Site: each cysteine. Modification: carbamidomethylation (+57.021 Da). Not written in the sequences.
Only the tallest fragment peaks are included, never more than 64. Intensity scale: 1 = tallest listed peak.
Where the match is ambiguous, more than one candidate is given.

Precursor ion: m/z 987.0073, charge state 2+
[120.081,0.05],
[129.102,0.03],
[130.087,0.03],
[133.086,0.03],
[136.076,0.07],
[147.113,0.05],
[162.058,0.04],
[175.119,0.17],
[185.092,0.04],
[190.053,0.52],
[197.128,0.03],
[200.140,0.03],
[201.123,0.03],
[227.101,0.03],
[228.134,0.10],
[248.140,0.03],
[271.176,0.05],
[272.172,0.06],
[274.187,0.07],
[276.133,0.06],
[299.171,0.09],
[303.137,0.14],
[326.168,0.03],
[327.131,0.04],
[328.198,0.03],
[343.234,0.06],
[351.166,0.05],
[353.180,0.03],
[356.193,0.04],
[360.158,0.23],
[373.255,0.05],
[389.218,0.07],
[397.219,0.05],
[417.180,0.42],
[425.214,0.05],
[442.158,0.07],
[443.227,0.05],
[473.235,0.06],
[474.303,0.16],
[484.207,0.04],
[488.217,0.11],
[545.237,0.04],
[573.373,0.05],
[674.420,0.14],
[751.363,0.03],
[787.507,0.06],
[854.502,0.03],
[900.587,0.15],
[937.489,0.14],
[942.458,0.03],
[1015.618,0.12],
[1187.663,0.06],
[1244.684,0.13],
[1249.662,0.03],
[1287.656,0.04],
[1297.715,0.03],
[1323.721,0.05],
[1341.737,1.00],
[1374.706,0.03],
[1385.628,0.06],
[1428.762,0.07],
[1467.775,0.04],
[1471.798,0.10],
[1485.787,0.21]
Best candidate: (ac)-M(ox)LGGAGSPGGDDLLTVTVVR (confidence 0.99)
Modifications: acetylation on the N-terminus and oxidation on M1 | Elemental formula: C83H141N23O30S | Calculated mass: 1971.9935 Da | Precursor error: +3.3 ppm | Matched intensity: 73% | Bonds covered: 18 of 19 | Residues the ladder does not order: G10-D11
Ions assigned: 162.058 (a1), 175.119 (y1), 185.092 (internal SP), 190.053 (b1), 201.123 (internal TV), 228.134 (internal LGG), 274.187 (y2), 299.171 (internal LGGA), 303.137 (b2), 327.131 (internal PGGD), 353.180 (b4-64), 360.158 (b3), 373.255 (y3), 417.180 (b4), 442.158 (internal PGGDD), 474.303 (y4), 488.217 (b5), 545.237 (b6), 573.373 (y5), 674.420 (y6), 787.507 (y7), 900.587 (y8), 1015.618 (y9), 1187.663 (y11), 1244.684 (y12), 1323.721 (y13-18), 1341.737 (y13), 1428.762 (y14), 1467.775 (y15-18), 1485.787 (y15)

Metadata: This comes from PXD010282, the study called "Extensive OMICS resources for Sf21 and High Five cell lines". Species in the dataset: Spodoptera frugiperda and Trichoplusia ni. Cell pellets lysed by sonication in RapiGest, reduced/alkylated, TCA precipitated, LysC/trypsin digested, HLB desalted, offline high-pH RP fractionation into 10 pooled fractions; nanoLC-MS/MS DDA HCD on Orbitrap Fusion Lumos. Experimental condition: strain: Sf21; material: cells; extract: tryptic peptides, high pH reversed-phase prefractionated; method: MaxQuant Andromeda peak list, HCD FTMS. Enzyme used for proteolysis: trypsin. The peak lists were processed by MaxQuant, which moves fragments of known charge to their 1+ m/z.